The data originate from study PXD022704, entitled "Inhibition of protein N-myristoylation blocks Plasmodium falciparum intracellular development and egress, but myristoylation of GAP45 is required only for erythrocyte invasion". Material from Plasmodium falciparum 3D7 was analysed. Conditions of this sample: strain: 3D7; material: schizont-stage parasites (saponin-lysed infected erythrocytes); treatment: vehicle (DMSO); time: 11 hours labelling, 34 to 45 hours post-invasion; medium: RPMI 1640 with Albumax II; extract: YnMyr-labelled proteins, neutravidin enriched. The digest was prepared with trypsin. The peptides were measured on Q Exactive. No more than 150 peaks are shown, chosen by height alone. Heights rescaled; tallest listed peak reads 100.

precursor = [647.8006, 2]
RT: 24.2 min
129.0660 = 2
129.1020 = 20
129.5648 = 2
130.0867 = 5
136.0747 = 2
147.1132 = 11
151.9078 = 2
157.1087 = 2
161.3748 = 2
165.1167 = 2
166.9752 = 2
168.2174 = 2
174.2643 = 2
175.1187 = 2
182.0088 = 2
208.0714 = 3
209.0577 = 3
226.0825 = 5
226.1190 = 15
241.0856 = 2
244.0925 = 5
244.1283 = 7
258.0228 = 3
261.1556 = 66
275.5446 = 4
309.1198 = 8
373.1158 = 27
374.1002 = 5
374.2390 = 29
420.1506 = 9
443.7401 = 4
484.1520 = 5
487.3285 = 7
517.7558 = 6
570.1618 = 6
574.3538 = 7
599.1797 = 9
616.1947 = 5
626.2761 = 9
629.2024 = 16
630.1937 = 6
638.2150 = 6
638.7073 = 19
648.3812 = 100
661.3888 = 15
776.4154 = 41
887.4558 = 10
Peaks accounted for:
147.1132	y_1 +K
261.1556	y_2 +N
374.2390	y_3 +I
487.3285	y_4 +L
574.3538	y_5 +S
661.3888	y_6 +S
776.4154	y_7 +D
244.0925	b_2 +EN
129.1020	y_1-H2O
130.0867	y_1-NH3
244.1283	y_2-NH3
887.4558	y_8-NH3
443.7401	y_8-H2O²⁺
226.0825	b_2-H2O
373.1158	b_3-H2O
374.1002	b_3-NH3
Likeliest peptide: ENM[Oxidation]QDSSLINK
Probability: 99%
Theoretical neutral mass: 1293.5871 Da
Mass error: -0.3 ppm
Share of listed intensity explained: 51%
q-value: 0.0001
From protein: Heat shock protein 90, putative (PF3D7_1118200, Q8III6)
Residues: 566-576
Order not shown by the fragments: E1-N2, M3-Q4